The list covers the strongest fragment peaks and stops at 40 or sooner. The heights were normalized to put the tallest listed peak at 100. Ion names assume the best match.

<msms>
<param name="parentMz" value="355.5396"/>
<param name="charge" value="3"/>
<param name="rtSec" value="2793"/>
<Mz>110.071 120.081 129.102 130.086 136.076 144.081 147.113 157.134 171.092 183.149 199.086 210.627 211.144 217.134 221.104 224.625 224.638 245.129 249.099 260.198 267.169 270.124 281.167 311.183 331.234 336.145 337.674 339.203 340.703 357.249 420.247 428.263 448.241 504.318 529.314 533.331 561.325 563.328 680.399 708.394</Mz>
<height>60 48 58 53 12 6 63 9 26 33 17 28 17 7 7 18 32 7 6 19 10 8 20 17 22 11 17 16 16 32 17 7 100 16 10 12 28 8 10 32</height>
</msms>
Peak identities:
110.07: H immonium
120.08: F immonium
224.63: b4++
281.17: b5++
311.18: b3
339.20: y3-H2O
420.25: a4
448.24: b4
533.33: a5
561.33: b5
680.40: a6
708.39: b6
Sequences that fit:
1. RPGHIFPLQ 75%

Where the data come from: Digest: trypsin. Mass spectrometer Orbitrap Exploris 480, fragmentation HCD.